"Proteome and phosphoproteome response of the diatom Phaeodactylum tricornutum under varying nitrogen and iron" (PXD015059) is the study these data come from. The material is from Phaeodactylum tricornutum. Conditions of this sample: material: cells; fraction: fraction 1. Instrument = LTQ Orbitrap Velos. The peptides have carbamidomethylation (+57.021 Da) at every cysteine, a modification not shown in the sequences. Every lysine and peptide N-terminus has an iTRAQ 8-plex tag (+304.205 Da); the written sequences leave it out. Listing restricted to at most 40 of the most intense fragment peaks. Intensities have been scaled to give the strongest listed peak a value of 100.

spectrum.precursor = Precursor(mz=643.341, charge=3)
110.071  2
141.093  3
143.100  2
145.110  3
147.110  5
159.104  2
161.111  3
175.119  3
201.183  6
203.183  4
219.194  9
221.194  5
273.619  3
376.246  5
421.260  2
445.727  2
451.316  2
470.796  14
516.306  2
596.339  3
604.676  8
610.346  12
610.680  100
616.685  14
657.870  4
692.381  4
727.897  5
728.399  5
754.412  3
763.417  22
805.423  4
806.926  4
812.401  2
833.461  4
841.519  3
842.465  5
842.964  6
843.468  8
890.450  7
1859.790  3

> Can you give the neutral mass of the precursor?
Using (m/z − 1.00728) × 3, the mass is 1927.001 Da.

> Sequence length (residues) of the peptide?
It contains 12 residues.

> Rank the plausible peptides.
AAS(+79.97)TGTDVSKFR - 85% / AASTGT(+79.97)DVSKFR - 5%
Too few site-determining ions to place the modification firmly.

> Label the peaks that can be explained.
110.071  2 unassigned
141.093  3 unassigned
143.100  2 unassigned
145.110  3 unassigned
147.110  5 unassigned
159.104  2 unassigned
161.111  3 unassigned
175.119  3 y1+
201.183  6 unassigned
203.183  4 unassigned
219.194  9 unassigned
221.194  5 unassigned
273.619  3 unassigned
376.246  5 b1+
421.260  2 y4++
445.727  2 unassigned
451.316  2 unassigned
470.796  14 y5++
516.306  2 b3-H3PO4+
596.339  3 unassigned
604.676  8 unassigned
610.346  12 unassigned
610.680  100 precursor-H3PO4+++
616.685  14 unassigned
657.870  4 y9++
692.381  4 y10-H3PO4++
727.897  5 y11-H3PO4++
728.399  5 y11-H3PO4++ 13C
754.412  3 unassigned
763.417  22 unassigned
805.423  4 unassigned
806.926  4 unassigned
812.401  2 unassigned
833.461  4 unassigned
841.519  3 y4+
842.465  5 unassigned
842.964  6 unassigned
843.468  8 unassigned
890.450  7 b7-H3PO4+
1859.790  3 unassigned

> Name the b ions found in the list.
b1.

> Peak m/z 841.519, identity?
That peak, m/z 841.519, is y4+: the last 4 residues (SKFR), charge 1+.